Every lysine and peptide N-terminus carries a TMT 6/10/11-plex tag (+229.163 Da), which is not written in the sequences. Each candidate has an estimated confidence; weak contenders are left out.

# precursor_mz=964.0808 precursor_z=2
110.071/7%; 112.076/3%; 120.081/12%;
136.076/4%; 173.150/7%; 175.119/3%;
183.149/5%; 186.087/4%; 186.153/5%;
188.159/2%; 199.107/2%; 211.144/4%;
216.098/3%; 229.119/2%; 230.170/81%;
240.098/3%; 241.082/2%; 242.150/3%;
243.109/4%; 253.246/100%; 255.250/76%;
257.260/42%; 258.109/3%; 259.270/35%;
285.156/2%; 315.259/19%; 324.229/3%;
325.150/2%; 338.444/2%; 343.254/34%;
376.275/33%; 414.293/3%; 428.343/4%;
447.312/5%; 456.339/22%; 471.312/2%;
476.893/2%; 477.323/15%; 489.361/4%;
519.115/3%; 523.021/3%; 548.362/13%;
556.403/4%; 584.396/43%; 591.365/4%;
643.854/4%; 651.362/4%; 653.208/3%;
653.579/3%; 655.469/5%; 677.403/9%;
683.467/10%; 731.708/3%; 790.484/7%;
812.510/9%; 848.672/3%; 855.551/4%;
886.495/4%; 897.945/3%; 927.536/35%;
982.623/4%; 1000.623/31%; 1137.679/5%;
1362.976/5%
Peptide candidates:
- LLQVEDPLLEATK (prob. 99%)
Modified residues: only the fixed ones
Formula: C82[13C]8H153N17[15N]2O26
Theoretical neutral mass: 1926.1443 Da
Cleavages seen: 11 of 12
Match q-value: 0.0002
Protein match: Uncharacterized protein (KIW84_058243, A0A9D5AP37)
Peak assignments: 230.170 is whole tag | 584.396 is b_3 | 927.536 is b_6 | 343.254 is b_1 | 376.275 is y_1 | 1000.623 is y_7 | 456.339 is b_2 | 315.259 is a_1 | 477.323 is y_2 | 548.362 is y_3 | 683.467 is b_4 | 677.403 is y_4 | 812.510 is b_5 | 790.484 is y_5 | 655.469 is a_4 | 1137.679 is b_8 | 556.403 is a_3 | 428.343 is a_2 | 982.623 is y_7-H2O | 324.229 is internal PLL

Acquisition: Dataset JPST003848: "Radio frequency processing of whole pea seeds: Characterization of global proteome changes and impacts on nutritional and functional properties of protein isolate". Derived from Lathyrus oleraceus subsp. oleraceus. Conditions of this sample: material: seed protein isolate. The protein sample was treated with trypsin for digestion. MS instrument: Q Exactive.